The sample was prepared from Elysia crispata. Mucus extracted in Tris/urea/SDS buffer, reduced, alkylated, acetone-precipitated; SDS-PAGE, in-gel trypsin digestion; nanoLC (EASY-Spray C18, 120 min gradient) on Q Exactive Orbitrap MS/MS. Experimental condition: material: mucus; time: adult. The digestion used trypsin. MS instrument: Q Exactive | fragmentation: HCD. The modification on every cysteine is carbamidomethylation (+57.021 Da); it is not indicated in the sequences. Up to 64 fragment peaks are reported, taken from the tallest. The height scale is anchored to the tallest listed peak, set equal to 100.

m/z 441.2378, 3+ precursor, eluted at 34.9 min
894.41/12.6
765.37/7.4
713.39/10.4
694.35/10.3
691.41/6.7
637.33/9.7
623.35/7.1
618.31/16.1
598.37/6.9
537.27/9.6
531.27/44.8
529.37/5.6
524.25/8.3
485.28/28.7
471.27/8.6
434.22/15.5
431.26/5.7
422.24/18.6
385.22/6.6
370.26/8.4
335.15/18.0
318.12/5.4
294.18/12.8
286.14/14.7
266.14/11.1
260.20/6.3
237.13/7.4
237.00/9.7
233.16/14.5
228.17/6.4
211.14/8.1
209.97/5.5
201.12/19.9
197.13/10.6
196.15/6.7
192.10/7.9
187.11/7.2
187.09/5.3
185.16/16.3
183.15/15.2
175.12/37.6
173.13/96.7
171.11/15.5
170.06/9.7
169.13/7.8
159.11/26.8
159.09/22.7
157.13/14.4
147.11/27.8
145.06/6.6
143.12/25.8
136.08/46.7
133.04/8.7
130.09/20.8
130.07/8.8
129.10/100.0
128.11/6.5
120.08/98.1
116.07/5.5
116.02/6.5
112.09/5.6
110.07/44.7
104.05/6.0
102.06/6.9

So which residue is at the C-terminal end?
Lysine, i.e. K.

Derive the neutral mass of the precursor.
It comes to 1320.692 Da, via (m/z − 1.00728) × 3.

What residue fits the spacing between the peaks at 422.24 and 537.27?
A gap of 115.03 fits aspartate (D), residue mass 115.03.

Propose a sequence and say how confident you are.
SIVKEDLDGAFK
Posterior probability: 99%

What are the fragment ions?
147.11 y1, 294.18 y2, 422.24 y4, 537.27 y5, 765.37 y7, 894.41 y8, 201.12 b2, 129.10 y1-18, 130.09 y1-17, 173.13 a2, 286.14 int LDG, 102.06 imm(E), 120.08 imm(F)

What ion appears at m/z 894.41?
The ion y8 accounts for m/z 894.41: the last 8 residues (EDLDGAFK), charge 1+.

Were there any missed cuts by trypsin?
Cleavage was missed after K4, for a total of 1.

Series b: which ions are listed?
b2.